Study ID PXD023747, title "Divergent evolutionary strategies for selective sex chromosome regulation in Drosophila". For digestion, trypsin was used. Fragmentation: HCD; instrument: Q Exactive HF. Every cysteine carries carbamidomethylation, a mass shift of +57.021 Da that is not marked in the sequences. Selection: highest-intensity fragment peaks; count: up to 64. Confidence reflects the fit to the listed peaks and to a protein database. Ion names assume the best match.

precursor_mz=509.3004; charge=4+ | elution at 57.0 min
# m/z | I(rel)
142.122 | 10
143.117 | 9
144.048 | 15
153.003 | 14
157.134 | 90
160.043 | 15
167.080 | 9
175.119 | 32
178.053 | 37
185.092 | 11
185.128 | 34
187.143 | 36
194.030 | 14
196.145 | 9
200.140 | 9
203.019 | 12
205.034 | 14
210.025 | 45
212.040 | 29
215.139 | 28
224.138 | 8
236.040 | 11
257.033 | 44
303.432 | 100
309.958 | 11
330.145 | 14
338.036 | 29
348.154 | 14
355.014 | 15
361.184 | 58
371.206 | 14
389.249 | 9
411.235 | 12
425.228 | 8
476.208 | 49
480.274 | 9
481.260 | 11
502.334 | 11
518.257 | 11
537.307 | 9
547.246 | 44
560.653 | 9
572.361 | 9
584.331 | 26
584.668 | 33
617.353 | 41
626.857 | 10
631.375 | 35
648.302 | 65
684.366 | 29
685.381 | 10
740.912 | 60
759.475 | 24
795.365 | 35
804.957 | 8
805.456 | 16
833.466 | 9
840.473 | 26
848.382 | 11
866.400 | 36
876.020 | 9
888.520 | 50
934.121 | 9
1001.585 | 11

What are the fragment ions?
157.13: a2
175.12: y1
185.13: b2
389.25: y3
502.33: y4
560.65: y14 3+
584.33: y15 3+
584.67: y15 3+ 13C
617.35: y16 3+
626.86: y10 2+
631.38: y5
684.37: y11 2+
740.91: y12 2+
759.48: y6
804.96: y13 2+
805.46: y13 2+ 13C
840.47: y14 2+
888.52: y7
1001.59: y8

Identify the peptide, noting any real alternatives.
ALVAAKIDNHIEKELLTR (near certain, 99%)

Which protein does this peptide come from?
Protein MAK16 homolog (Dvir\GJ15389, B4MD95), residues 151 to 168.

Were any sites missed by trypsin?
2, C-terminal to K6 and K13.

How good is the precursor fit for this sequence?
theoretical_mz=509.2981; error=+4.5 ppm.

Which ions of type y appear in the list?
y1, y3, y4, y5, y6, y7, y8, y10, y11, y12, y13, y14, y15 and y16.